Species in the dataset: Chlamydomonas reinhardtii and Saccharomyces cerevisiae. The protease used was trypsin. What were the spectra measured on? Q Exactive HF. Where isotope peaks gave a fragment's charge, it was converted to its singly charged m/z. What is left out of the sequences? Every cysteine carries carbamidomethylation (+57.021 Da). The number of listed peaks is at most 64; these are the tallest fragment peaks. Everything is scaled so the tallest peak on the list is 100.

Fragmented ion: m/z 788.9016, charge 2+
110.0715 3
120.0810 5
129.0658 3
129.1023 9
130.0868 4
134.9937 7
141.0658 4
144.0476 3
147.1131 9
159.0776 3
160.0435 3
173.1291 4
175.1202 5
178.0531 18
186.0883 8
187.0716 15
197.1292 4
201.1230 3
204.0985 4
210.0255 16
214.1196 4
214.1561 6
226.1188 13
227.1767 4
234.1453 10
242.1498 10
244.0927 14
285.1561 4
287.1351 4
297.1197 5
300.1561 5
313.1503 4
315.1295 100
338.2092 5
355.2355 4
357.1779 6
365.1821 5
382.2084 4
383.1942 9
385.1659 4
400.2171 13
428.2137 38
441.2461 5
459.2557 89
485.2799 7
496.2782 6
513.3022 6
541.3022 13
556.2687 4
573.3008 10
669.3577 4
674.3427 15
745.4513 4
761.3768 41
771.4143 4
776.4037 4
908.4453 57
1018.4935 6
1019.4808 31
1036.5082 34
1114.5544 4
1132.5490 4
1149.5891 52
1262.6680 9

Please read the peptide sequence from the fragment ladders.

Precursor at m/z 788.9016 and 2+, hence neutral mass 1575.789 Da.

y series, reading in from the C-terminus, initial value water plus a proton (19.018):
y1 147.1131: +128.0953 = K
y2 234.1453: +87.0322 = S
y4 459.2557: +225.1104 = a mass that would fit P + Q
y5 573.3008: +114.0451 = N
y6 674.3427: +101.0419 = T
y7 761.3768: +87.0341 = S
y8 908.4453: +147.0685 = F
y9 1036.5082: +128.0629 = Q
y10 1149.5891: +113.0809 = L/I
y11 1262.6680: +113.0789 = L/I
Going from the last y ion to the whole peptide (MH+): 314.13 = a mass that would fit Q + W

From a start of one proton (1.007), the b ions read from the N-terminal end:
b? 187.0716: +186.0643 = a mass that would fit W, or A + D, or E + G
b? 315.1295: +128.0579 = Q
b? 428.2137: +113.0842 = L/I
b? 541.3022: +113.0885 = L/I
b? 669.3577: +128.0555 = Q

The steps fix [gap 186.0643]QLLQFSTN[gap 225.1104]SK, where a mass stands for residues that they leave open. Mass does not tell L from I, so L stands for either.

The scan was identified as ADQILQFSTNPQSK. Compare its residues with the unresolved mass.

- AD: calculated 186.064, observed 186.0643
- PQ: calculated 225.111, observed 225.1104
The whole peptide comes to 1575.789 Da, against 1575.789 measured.

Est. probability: 99%
Peaks accounted for: F immonium = 120.0810, y1-18 = 129.1023, y1-17 = 130.0868, y1 = 147.1131, a2 = 159.0776, b2 = 187.0716, int(QI-28) = 214.1561, int(PQ) = 226.1188, int(IL) = 227.1767, y2 = 234.1453, int(QI) = 242.1498, int(DQ) = 244.0927, a3 = 287.1351, b3-18 = 297.1197, int(TNP) = 313.1503, b3 = 315.1295, int(QIL) = 355.2355, int(DQI) = 357.1779, a4 = 400.2171, b4 = 428.2137, y4-18 = 441.2461, y4 = 459.2557, a5 = 513.3022, b5 = 541.3022, y5-17 = 556.2687, y5 = 573.3008, b6 = 669.3577, y6 = 674.3427, y7 = 761.3768, y8 = 908.4453, y9-18 = 1018.4935, y9-17 = 1019.4808, y9 = 1036.5082, y10-17 = 1132.5490, y10 = 1149.5891, y11 = 1262.6680